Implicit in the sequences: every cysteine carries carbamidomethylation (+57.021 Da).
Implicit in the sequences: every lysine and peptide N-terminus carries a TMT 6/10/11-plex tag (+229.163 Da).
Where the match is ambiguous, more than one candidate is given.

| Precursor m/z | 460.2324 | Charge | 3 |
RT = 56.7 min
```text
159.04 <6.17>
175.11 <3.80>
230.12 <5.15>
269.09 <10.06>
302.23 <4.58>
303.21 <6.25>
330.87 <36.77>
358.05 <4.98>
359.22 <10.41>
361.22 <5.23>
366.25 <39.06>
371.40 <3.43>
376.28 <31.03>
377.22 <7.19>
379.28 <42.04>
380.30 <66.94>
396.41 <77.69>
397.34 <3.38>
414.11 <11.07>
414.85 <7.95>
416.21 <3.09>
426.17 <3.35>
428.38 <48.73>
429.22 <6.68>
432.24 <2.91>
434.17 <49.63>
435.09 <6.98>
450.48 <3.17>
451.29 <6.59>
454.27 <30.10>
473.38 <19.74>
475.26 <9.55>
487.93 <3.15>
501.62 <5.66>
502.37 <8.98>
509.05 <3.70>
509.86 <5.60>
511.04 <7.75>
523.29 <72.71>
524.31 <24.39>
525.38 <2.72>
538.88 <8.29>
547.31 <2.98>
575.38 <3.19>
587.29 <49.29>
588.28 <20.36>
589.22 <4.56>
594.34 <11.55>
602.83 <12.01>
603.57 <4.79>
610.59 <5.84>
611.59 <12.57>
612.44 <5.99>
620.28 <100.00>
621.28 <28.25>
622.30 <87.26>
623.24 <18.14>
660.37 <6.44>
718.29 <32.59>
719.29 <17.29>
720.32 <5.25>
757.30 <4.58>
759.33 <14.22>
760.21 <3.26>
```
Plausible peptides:
* MGGFHWMQR, almost certain, 99%
Precursor error: +8.4 ppm; Share of listed intensity explained: 46%; Bonds covered: 7 of 8; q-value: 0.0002; Order not fixed by the main ion series: none
Ions assigned: immonium W (159.04) | y1 (175.11) | y2 (303.21) | b1 (361.22) | y5(2+) (379.28) | b5(2+) (380.30) | y3-18 (416.21) | y3 (434.17) | y3 13C (435.09) | parent-18(3+) (454.27) | b6(2+) (473.38) | b3 (475.26) | y8(2+) (509.86) | b7(2+) (538.88) | b8(2+) (602.83) | y4 (620.28) | y4 13C (621.28) | b4 (622.30) | b4 13C (623.24) | y5 (757.30) | b5 (759.33) | b5 13C (760.21)

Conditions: The biological material was derived from Homo sapiens. Recorded for this sample: material: formalin-fixed paraffin-embedded tumour tissue; clinical group: soft tissue sarcoma; mixed: 10 sarcoma patient samples plus pooled reference; fraction: high-pH fraction 05. The protein sample was treated with trypsin for digestion. Note that the data were acquired on Orbitrap Fusion Lumos with CID fragmentation. MS2 resolution: low (0.5 m/z tolerance).